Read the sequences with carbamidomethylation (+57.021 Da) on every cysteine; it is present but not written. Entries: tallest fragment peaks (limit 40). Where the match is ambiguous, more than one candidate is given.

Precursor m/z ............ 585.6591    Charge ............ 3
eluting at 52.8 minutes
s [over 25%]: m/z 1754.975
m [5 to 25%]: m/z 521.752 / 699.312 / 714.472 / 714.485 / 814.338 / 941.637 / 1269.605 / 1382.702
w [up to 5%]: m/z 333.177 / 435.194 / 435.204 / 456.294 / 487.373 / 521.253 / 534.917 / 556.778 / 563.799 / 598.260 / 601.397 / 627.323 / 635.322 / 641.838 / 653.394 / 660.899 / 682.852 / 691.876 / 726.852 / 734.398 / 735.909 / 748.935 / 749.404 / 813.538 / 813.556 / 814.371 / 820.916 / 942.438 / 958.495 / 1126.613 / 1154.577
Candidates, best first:
  RYDYTDKVLDILLK - 99%
Modifications: none; Error: -3.4 ppm; Intensity explained: 76%; Bonds covered: 9 of 13; Organism: Chryseobacterium nematophagum; Residues the ladder does not order: R1-D3, L12-K14
Peaks accounted for:
- b3, 435.194
- b8++, 521.253
- b4, 598.260
- y5, 601.397
- y11++, 660.899
- b11-H2O++, 682.852
- b5, 699.312
- y6, 714.472
- y7, 813.538
- b6, 814.338
- y8, 941.637
- b7, 942.438
- b9, 1154.577
- b10, 1269.605
- b11, 1382.702
- prec, 1754.975

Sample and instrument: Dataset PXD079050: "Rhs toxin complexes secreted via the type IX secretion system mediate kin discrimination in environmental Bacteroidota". Sampled organism(s): Chryseobacterium nematophagum. Conditions of this sample: material: culture supernatant (secreted proteins); time: overnight culture; extract: TCA precipitation. Digestion enzyme: trypsin. The experiment used timsTOF HT as its mass spectrometer.